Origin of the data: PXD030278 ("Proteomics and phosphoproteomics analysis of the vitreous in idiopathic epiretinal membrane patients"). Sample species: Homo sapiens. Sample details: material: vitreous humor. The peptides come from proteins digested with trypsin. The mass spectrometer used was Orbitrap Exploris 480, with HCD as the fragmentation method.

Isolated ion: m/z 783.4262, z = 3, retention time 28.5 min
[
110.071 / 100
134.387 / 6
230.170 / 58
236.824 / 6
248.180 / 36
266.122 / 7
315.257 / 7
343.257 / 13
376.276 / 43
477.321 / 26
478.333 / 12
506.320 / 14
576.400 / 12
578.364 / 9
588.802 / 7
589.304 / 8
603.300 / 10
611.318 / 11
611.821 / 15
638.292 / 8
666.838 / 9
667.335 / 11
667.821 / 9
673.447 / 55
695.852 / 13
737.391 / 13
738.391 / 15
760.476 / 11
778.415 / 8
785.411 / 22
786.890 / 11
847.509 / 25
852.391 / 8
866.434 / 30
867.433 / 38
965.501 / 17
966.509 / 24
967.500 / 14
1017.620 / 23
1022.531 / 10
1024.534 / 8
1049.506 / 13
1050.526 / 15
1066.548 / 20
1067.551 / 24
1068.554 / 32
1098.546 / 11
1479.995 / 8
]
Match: (+229.16)-VYAC(+71.04)EVTHQGLSSPVTK(+229.16)
Posterior probability: 0.70
Alternative assignments: none
Measured neutral mass: 2347.257 Da
What each peak is:
  376.28 y1
  477.32 y2
  576.40 y3
  673.45 y4
  760.48 y5
  847.51 y6
  1017.62 y8
  737.39 b4
  866.43 b5
  965.50 b6
  1066.55 b7
  110.07 imm. H
  230.17 intact tag
  1067.55 b7 isotope
  1068.55 b7 2nd isotope